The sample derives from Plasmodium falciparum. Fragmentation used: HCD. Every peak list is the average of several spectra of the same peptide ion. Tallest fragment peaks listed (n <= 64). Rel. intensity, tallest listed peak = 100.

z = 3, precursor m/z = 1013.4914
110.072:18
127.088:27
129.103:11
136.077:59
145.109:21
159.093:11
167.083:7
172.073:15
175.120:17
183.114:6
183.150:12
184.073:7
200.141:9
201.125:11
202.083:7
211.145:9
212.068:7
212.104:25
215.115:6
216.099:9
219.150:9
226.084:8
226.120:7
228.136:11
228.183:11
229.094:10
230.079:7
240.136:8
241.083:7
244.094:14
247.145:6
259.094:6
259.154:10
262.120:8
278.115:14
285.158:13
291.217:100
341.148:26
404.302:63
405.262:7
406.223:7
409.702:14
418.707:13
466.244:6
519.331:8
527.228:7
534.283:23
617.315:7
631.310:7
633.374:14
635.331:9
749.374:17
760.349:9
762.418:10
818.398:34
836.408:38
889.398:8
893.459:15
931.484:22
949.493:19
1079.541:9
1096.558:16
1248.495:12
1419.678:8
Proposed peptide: [iTRAQ4plex]-NFQTNSIFVYNFPNEWMENDIK[iTRAQ4plex] (confident, 99%)
Chemical formula: C134[13C]6H200N32[15N]2O40S; Calculated monoisotopic mass: 3037.4524 Da; Matched intensity: 70%
Identified fragments: 136.077 Imm-Y, 145.109 intact tag, 159.093 Imm-W, 183.114 internal-SI-H2O, 184.073 internal-NS-H2O, 201.125 internal-SI, 202.083 internal-NS, 212.104 internal-PN, 216.099 internal-TN, 219.150 internal-FV-CO, 226.084 internal-NE-H2O, 230.079 internal-ND, 244.094 internal-NE, 247.145 internal-FV, 259.154 b(1), 262.120 internal-NF, 278.115 internal-YN, 291.217 y(1), 341.148 internal-PNE, 404.302 y(2), 406.223 b(2), 519.331 y(3), 527.228 internal-PNEW, 534.283 b(3), 617.315 b(4)-H2O, 633.374 y(4), 635.331 b(4), 749.374 b(5), 762.418 y(5), 818.398 b(6)-H2O, 836.408 b(6), 893.459 y(6), 931.484 b(7)-H2O, 949.493 b(7), 1079.541 y(7), 1096.558 b(8), 1419.678 y(10)